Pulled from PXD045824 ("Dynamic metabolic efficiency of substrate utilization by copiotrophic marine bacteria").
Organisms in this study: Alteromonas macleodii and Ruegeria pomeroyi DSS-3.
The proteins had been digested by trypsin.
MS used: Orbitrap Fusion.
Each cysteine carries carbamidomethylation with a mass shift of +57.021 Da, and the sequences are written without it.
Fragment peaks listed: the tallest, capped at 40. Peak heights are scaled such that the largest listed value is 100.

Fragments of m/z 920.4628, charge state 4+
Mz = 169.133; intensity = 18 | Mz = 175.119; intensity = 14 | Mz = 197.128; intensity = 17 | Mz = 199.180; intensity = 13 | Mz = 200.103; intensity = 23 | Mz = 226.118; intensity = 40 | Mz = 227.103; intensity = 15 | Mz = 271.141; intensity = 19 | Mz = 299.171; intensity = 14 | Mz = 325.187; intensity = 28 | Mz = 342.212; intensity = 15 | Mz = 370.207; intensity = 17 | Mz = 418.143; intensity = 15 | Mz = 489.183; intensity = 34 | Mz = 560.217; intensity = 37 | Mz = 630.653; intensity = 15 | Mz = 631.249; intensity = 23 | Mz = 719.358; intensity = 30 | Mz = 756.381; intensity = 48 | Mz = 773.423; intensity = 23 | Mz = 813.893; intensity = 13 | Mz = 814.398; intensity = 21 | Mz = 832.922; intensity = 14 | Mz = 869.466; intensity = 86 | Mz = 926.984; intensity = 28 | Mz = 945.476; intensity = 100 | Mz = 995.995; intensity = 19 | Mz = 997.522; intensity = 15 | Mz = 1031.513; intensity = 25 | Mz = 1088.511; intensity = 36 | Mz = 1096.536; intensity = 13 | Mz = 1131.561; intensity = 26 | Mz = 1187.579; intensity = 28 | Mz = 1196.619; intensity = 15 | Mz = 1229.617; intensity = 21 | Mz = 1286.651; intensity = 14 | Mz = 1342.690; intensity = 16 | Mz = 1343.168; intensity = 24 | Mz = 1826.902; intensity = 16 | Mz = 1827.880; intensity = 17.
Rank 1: GAAVAPVEQTAPEPVAEATPQVQPEPADETPAQARR
Estimated confidence: 0.90
Next best: none found
Chemical formula: C157H252N46O56
Theoretical neutral mass: 3677.8285 Da
Precursor mass error: -1.7 ppm
Cleavages seen: 11 of 35
Observed mass: 3677.822 Da
Identified fragments: y1+ at 175.119, y13++ at 719.358, y15++ at 832.922, y17++ at 945.476, y17+++ at 630.653, y18++ at 995.995, y19++ at 1031.513, y21++ at 1131.561, y23++ at 1229.617, b3+ at 200.103, b4+ at 299.171, b5+ at 370.207, a5+ at 342.212, internal AQA at 271.141, internal PQV at 325.187